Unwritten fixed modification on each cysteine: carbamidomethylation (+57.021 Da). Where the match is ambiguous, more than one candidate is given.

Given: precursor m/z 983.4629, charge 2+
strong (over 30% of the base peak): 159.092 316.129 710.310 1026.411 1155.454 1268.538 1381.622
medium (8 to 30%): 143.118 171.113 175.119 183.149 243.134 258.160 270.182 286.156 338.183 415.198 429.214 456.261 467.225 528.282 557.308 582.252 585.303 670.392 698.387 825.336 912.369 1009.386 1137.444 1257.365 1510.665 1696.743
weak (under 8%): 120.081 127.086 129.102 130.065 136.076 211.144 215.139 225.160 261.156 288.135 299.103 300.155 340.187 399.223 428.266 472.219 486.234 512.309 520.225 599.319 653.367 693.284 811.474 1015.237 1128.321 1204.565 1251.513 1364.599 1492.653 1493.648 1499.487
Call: GIVWELIENSDQDEYR, probability 99%
Mods: none | Intensity explained: 85% | Bonds covered: 14 of 15 | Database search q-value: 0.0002 | Order taken from the database: G1-I2
Annotated peaks: 1155.454 is y9, 1268.538 is y10, 1026.411 is y8, 1381.622 is y11, 159.092 is W immonium, 710.310 is y5, 316.129 is int. WE, 1510.665 is y12, 912.369 is y7, 585.303 is b5, 270.182 is b3, 467.225 is y3, 171.113 is b2, 698.387 is b6, 338.183 is y2, 286.156 is int. VW, 429.214 is int. WEL, 143.118 is a2, 415.198 is int. VWE, 1137.444 is y9-H2O, 175.119 is y1, 825.336 is y6, 456.261 is b4, 1696.743 is y13, 1009.386 is y8-NH3, 557.308 is a5, 258.160 is int. VW-CO, 670.392 is a6, 582.252 is y4, 528.282 is int. IVWE, 243.134 is int. EL, 1251.513 is y10-NH3, 1493.648 is y12-NH3, 1364.599 is y11-NH3, 215.139 is int. EL-CO, 136.076 is Y immonium, 693.284 is y5-NH3, 1492.653 is y12-H2O, 288.135 is int. WE-CO, 811.474 is b7, 428.266 is a4

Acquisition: Digestion: trypsin. Acquisition: HCD on Orbitrap Exploris 480.